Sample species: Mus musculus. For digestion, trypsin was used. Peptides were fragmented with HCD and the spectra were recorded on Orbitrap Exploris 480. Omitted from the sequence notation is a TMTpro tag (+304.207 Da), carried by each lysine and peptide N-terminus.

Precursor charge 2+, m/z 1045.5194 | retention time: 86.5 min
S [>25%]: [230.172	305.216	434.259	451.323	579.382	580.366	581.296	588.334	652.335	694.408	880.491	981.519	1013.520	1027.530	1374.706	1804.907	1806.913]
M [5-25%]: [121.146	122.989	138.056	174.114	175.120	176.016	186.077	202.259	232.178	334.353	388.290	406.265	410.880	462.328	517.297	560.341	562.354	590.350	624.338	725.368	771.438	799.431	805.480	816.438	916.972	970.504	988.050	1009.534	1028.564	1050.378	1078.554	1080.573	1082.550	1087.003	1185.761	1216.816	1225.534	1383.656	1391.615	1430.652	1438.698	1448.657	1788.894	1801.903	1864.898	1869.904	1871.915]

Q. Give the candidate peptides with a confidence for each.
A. EM(+15.99)APNM(+15.99)AEWDQK
Estimated confidence: 99%

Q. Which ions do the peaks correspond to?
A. [(451.323, "y1"), (579.382, "y2"), (694.408, "y3"), (880.491, "y4"), (1009.534, "y5"), (1080.573, "y6"), (1438.698, "y9"), (434.259, "b1"), (581.296, "b2"), (652.335, "b3"), (562.354, "y2-NH3"), (1374.706, "y9-CH4SO"), (517.297, "b2-CH4SO"), (588.334, "b3-CH4SO"), (799.431, "b5-CH4SO"), (406.265, "a1"), (624.338, "a3"), (1013.520, "prec-CH4SO 2+"), (305.216, "whole tag")]

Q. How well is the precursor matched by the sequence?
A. The error is +6.5 ppm relative to the theoretical m/z of 1045.5126.

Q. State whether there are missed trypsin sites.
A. No site was missed.

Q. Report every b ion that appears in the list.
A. b1, b2 and b3.